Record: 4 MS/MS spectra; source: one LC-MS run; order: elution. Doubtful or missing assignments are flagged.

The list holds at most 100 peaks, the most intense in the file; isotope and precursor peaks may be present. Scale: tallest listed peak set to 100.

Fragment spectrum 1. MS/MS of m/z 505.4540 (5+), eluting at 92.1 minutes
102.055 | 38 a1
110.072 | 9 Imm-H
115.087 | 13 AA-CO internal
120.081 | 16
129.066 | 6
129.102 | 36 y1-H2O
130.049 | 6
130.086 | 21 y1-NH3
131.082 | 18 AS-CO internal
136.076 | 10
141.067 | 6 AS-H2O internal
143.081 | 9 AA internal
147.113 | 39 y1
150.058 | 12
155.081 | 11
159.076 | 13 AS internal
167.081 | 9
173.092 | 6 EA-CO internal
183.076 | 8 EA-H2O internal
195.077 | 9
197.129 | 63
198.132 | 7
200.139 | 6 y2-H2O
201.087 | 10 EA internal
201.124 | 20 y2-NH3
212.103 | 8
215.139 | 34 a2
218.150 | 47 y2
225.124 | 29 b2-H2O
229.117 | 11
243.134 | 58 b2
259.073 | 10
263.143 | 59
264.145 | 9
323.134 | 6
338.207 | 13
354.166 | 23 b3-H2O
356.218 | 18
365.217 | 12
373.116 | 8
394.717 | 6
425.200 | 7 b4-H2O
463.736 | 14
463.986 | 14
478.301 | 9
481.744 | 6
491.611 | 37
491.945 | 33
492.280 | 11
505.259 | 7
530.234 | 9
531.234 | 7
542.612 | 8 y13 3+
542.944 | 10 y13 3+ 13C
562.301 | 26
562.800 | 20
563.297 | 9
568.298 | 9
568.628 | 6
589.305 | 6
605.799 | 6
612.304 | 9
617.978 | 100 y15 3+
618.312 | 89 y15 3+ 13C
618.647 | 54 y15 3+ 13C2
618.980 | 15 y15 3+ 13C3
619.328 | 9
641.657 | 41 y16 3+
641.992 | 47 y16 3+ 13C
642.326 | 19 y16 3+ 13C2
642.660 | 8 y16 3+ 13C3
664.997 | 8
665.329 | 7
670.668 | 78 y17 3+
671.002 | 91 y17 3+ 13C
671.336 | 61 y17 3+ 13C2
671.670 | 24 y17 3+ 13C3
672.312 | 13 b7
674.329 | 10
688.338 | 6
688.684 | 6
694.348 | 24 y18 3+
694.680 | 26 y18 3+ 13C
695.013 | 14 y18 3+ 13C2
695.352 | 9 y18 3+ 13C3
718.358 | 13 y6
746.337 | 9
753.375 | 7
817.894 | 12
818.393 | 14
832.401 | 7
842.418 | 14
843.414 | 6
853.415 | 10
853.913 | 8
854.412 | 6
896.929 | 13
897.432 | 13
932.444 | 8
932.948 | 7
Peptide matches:
- ELEAASAPEERTRLHDELEEAK (firm)

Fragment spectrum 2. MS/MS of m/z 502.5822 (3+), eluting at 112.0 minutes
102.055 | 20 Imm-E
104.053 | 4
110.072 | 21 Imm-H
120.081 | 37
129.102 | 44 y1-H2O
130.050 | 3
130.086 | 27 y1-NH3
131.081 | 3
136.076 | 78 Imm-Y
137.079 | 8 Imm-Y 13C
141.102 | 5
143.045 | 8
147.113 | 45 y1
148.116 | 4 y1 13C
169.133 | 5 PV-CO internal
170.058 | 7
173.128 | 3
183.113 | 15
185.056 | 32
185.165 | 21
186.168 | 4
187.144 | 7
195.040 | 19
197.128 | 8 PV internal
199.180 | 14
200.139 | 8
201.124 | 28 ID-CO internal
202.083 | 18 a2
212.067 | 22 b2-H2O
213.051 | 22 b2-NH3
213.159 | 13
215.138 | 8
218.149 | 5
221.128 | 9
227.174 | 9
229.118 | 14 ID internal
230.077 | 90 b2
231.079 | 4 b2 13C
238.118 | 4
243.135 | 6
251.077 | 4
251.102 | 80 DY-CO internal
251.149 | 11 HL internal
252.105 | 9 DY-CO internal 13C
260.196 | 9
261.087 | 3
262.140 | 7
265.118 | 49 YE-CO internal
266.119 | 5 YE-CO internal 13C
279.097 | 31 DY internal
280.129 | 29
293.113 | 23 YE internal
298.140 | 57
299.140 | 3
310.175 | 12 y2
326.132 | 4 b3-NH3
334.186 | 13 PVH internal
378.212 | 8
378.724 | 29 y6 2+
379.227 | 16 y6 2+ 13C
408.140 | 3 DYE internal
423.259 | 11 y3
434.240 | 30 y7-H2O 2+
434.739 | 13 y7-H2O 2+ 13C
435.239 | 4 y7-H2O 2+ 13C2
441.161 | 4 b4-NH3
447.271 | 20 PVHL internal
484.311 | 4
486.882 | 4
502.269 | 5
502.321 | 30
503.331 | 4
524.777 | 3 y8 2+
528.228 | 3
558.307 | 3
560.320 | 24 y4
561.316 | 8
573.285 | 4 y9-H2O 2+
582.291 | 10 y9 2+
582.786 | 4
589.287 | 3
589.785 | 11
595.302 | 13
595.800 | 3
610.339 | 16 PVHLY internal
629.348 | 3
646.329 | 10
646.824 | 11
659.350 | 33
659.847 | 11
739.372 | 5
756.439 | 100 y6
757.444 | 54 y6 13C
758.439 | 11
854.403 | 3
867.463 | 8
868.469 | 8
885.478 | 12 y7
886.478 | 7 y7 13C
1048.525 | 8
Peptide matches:
- N[Deamidated]NIDYEPVHLYK (tentative)
- NN[Deamidated]IDYEPVHLYK (tentative)
The fragments leave the site open.

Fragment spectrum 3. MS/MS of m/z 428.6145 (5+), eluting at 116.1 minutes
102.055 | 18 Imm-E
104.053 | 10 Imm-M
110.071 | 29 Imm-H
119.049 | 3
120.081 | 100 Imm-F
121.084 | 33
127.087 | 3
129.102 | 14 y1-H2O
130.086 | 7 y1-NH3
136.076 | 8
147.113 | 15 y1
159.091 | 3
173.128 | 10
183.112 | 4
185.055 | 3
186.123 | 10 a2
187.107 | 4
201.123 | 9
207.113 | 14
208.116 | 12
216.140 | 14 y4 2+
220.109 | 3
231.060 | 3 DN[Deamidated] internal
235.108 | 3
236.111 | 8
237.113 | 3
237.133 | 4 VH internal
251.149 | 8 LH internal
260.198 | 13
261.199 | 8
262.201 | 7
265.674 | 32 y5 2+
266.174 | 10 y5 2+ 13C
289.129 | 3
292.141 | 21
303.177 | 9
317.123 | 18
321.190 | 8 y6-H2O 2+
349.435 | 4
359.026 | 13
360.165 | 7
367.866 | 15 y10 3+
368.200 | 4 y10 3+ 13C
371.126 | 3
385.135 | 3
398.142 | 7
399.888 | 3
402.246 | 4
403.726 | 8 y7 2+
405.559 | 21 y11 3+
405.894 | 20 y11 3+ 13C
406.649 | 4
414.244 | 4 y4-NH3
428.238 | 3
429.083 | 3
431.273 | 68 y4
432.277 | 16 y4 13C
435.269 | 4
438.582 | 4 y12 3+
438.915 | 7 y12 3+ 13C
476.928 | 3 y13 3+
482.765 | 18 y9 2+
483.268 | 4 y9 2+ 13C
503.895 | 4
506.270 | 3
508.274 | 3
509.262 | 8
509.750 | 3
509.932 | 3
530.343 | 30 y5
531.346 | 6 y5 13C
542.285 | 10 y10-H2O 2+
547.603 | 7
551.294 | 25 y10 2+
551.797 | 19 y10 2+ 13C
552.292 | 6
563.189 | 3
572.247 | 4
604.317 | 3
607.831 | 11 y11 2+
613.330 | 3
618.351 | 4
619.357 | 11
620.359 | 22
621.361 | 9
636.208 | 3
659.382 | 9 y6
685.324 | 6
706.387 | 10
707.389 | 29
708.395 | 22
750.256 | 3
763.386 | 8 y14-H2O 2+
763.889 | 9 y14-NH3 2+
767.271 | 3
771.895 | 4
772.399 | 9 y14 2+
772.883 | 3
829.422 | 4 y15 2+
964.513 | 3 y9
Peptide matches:
- NVHMNDN[Deamidated]VLHSAFEVGARK (tentative)
- NVHMN[Deamidated]DNVLHSAFEVGARK (speculative)
- N[Deamidated]VHMNDNVLHSAFEVGARK (speculative)
The fragments leave the site open.

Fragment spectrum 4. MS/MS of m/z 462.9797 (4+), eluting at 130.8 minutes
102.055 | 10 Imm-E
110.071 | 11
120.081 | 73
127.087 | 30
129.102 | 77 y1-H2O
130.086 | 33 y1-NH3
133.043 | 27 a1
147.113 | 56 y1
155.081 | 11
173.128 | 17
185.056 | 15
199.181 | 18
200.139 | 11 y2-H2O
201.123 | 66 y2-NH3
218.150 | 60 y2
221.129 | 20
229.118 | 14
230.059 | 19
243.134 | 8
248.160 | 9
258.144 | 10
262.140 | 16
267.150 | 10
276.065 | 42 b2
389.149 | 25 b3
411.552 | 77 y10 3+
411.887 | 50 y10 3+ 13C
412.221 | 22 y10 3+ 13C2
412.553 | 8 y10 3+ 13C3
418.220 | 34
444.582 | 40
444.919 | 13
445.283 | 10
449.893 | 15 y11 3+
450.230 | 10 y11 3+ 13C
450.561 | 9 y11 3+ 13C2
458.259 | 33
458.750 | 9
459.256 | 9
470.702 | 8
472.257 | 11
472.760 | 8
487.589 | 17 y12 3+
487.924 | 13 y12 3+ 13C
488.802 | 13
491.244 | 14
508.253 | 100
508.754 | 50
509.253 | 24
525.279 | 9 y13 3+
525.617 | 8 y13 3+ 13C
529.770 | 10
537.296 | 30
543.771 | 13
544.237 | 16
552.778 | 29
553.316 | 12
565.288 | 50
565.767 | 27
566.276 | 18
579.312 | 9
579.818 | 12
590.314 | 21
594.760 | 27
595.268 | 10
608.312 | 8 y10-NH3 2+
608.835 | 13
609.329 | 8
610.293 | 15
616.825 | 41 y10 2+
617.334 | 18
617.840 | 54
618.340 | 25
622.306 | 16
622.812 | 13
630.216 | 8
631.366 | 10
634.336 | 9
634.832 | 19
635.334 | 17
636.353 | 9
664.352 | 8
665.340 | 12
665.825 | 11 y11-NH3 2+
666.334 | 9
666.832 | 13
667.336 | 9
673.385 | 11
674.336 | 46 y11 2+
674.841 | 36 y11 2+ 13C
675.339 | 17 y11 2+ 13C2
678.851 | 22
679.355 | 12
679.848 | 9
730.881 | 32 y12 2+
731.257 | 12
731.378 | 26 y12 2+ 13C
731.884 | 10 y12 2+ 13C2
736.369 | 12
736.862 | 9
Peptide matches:
- C[Carbamidomethyl]DLIDVREVMERDAK (firm)

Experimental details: In terms of species, the sample is from Homo sapiens. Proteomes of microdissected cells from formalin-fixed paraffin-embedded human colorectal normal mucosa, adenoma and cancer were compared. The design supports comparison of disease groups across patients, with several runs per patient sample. Sample details: material: colorectal tissue, microdissected cells (FFPE); clinical group: adenoma. The sample was digested using trypsin. Fragmentation mode: HCD.